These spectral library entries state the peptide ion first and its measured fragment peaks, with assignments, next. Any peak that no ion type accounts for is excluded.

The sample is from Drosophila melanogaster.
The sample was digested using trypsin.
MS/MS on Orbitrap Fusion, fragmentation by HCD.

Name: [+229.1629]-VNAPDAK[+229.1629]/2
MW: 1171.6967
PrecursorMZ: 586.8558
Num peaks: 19
230.171 100 intact tag
301.245 35 a1
329.240 39 b1
330.201 3 y4^2
376.277 17 y1
415.288 5 a2
443.283 47 b2
447.314 81 y2
486.326 29 a3
514.321 37 b3
562.343 6 y3
577.854 3 precursor-18^2
578.346 11 precursor-17^2
659.396 56 y4
726.402 31 b5
730.434 15 y5
797.440 4 b6
827.450 3 y6-17
844.477 23 y6
ID confidence: 99%

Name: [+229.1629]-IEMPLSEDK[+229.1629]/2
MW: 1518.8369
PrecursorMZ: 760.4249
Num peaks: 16
230.170 100 intact tag
315.259 21 a1
343.254 27 b1
376.276 52 y1
444.302 11 a2
472.297 58 b2
491.303 12 y2
575.343 9 a3
603.338 28 b3
620.346 6 y3
707.378 16 y4
917.515 33 y6
1048.555 8 y7
1144.576 8 b8
1177.598 8 y8
1178.600 8 y8 isotope
ID confidence: 99%

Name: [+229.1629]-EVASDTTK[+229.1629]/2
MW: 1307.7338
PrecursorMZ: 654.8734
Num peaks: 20
230.170 100 intact tag
331.217 24 a1
359.212 66 b1
376.275 33 y1
430.285 17 a2
458.280 36 b2
477.322 16 y2
501.322 4 a3
529.317 29 b3
578.370 53 y3
616.350 11 b4
645.868 11 precursor-18^2
693.397 11 y4
731.376 57 b5
780.429 25 y5
832.423 12 b6
851.466 36 y6
915.459 3 b7-18
933.471 8 b7
950.535 27 y7
ID confidence: 99%